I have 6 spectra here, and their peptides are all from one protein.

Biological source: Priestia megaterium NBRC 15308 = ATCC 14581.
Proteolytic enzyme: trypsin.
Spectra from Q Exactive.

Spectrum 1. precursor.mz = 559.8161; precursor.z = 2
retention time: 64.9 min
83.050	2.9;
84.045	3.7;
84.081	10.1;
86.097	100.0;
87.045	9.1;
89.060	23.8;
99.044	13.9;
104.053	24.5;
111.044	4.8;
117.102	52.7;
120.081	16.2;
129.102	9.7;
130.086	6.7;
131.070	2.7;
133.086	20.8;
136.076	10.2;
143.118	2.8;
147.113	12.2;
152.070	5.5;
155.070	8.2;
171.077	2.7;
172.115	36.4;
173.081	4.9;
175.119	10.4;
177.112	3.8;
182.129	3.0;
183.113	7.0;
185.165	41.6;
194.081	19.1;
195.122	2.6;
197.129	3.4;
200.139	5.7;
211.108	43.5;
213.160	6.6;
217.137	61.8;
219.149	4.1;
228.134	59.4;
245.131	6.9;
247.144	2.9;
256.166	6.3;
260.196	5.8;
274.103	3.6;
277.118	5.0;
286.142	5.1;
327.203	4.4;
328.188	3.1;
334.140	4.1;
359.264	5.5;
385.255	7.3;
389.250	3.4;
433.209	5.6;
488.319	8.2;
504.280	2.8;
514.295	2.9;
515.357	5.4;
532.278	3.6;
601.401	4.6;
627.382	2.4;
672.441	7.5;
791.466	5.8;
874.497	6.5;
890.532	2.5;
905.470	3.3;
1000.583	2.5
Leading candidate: MLSDAIVTIR 99%
Fragment matches: 175.119: y1, 389.250: y3, 488.319: y4, 601.401: y5, 672.441: y6, 874.497: y8, 245.131: b2, 217.137: a2, 274.103: internal SDA, 86.097: L/I immonium, 104.053: M immonium
Probable co-eluting peptide: VQVFEGVVIK, 2+, precursor 559.33. Ions: 147.113: y1, 228.134: b2, 260.196: y2, 327.203: b3, 359.264: y3, 515.357: y5, 791.466: y7, 890.532: y8

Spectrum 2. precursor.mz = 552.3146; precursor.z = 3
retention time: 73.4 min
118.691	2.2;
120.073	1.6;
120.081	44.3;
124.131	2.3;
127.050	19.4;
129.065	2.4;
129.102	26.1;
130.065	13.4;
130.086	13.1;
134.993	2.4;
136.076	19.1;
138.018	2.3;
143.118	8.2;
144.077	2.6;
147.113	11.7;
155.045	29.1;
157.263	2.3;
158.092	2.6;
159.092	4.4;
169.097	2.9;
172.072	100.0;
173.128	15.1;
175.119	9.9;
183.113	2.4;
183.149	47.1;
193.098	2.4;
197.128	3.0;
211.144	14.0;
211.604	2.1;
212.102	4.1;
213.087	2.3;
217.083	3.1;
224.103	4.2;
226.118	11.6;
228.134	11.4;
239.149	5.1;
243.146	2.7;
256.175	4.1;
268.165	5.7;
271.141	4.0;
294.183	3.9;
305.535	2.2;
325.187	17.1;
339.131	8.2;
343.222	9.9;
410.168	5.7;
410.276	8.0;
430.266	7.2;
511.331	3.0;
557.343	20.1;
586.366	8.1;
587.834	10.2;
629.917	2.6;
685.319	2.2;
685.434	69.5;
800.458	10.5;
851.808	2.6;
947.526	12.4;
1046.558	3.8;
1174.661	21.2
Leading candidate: GNVPLGGIFDVRPSVK 99%
Fragment matches: 147.113: y1, 430.266: y4, 586.366: y5, 685.434: y6, 343.222: y6 2+, 800.458: y7, 947.526: y8, 1174.661: y11, 587.834: y11 2+, 172.072: b2, 271.141: b3, 129.102: y1-H2O, 130.086: y1-NH3, 155.045: b2-NH3, 144.077: a2, 243.146: a3, 183.149: internal PL-CO, 197.128: internal VP, 211.144: internal PL, 228.134: internal LGG, 256.175: internal VR, 268.165: internal PLG, 325.187: internal PLGG, 120.081: F immonium

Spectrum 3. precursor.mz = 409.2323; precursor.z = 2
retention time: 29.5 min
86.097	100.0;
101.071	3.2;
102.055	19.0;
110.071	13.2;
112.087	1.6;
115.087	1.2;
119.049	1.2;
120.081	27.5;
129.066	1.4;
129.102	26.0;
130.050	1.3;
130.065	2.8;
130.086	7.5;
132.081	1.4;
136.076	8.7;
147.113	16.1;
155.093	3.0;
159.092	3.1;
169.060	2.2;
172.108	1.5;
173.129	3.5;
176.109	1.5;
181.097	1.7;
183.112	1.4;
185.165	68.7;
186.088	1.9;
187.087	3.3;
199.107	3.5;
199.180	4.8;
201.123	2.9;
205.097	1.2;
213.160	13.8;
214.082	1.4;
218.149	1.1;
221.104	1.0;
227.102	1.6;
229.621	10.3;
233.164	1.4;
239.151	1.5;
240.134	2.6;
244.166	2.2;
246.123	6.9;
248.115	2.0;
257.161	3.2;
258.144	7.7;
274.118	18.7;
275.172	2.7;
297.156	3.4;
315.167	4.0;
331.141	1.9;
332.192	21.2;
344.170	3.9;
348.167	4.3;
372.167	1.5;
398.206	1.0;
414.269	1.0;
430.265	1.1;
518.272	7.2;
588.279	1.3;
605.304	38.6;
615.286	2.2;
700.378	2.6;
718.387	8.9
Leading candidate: VLSWGQK 99%
Fragment matches: 147.113: y1, 275.172: y2, 332.192: y3, 518.272: y4, 605.304: y5, 718.387: y6, 213.160: b2, 129.102: y1-H2O, 130.086: y1-NH3, 257.161: y2-H2O, 258.144: y2-NH3, 315.167: y3-NH3, 588.279: y5-NH3, 700.378: y6-H2O, 185.165: a2, 173.129: internal LS-CO, 183.112: internal LS-H2O, 186.088: internal GQ, 201.123: internal LS, 246.123: internal SW-CO, 274.118: internal SW, 331.141: internal SWG, 372.167: internal WGQ, 86.097: L/I immonium, 101.071: Q immonium, 159.092: W immonium

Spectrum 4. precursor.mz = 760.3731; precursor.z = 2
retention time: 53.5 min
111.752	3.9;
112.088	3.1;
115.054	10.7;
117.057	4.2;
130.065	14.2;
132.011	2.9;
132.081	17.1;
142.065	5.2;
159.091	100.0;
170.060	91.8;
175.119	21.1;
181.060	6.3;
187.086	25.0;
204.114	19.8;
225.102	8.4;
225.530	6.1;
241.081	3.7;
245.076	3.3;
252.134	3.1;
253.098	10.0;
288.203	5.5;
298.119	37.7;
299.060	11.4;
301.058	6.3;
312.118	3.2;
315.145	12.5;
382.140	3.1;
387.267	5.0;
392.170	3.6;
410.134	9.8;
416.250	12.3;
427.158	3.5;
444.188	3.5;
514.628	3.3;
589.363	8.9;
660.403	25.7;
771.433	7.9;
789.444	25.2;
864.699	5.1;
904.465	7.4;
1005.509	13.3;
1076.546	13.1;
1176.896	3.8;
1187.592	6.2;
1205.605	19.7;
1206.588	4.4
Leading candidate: WQEATDEATTVLR 99%
Fragment matches: 175.119: y1, 288.203: y2, 387.267: y3, 589.363: y5, 660.403: y6, 789.444: y7, 904.465: y8, 1005.509: y9, 1076.546: y10, 1205.605: y11, 315.145: b2, 444.188: b3, 771.433: y7-H2O, 1187.592: y11-H2O, 298.119: b2-NH3, 427.158: b3-NH3, 245.076: internal DE, 112.088: R-NH3 immonium, 159.091: W immonium

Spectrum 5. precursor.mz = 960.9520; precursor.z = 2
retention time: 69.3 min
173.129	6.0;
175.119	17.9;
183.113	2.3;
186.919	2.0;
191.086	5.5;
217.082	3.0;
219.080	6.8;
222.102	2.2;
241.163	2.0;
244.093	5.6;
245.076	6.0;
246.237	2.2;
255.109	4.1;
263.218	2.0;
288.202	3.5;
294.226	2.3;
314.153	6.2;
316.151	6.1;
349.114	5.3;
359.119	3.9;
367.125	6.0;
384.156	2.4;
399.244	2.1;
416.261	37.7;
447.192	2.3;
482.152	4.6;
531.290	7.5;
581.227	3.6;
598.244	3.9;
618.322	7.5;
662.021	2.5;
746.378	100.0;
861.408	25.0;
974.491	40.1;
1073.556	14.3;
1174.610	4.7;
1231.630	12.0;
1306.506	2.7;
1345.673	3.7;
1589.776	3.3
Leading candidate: MSIDENGTVLDGASDQLR 99%
Fragment matches: 175.119: y1, 288.202: y2, 416.261: y3, 531.290: y4, 618.322: y5, 746.378: y7, 861.408: y8, 974.491: y9, 1073.556: y10, 1174.610: y11, 1231.630: y12, 1345.673: y13, 219.080: b2, 447.192: b4, 314.153: b3-H2O, 191.086: a2, 217.082: internal DE-CO, 244.093: internal EN, 245.076: internal DE, 316.151: internal SID, 359.119: internal DEN

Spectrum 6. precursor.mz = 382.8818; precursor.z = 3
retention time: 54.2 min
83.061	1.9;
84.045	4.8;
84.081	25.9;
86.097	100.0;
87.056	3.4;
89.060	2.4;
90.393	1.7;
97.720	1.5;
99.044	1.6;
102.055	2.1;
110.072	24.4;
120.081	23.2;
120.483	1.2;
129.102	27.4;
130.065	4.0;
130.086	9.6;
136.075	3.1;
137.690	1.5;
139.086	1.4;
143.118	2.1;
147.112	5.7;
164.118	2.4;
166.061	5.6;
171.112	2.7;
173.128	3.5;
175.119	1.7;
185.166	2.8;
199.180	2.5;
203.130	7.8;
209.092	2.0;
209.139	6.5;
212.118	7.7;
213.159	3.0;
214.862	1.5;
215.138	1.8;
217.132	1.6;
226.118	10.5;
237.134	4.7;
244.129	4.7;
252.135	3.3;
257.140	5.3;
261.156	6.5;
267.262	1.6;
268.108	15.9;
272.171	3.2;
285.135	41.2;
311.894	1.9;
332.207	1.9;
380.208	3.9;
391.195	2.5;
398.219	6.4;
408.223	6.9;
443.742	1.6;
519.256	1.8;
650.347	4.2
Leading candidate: IFHVLEFNK 99%
Fragment matches: 147.112: y1, 408.223: y3, 650.347: y5, 261.156: b2, 398.219: b3, 443.742: b7 2+, 129.102: y1-H2O, 130.086: y1-NH3, 244.129: y2-NH3, 391.195: y3-NH3, 519.256: y4-H2O, 380.208: b3-H2O, 185.166: internal VL-CO, 209.139: internal HV-CO, 213.159: internal VL, 237.134: internal HV, 257.140: internal FH-CO, 285.135: internal FH, 84.045: E-H2O immonium, 84.081: K-NH3 immonium, 86.097: L/I immonium, 87.056: N immonium, 102.055: E immonium, 110.072: H immonium, 120.081: F immonium

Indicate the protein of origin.
Endonuclease MutS2 (mutS2, A0A0B6AIR3).

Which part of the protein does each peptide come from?
IFHVLEFNK (5-13), WQEATDEATTVLR (46-58), GNVPLGGIFDVRPSVK (61-76), MSIDENGTVLDGASDQLR (139-156), MLSDAIVTIR (185-194), VLSWGQK (650-656).

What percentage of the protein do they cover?
Out of 787 residues, 73; that is 9%.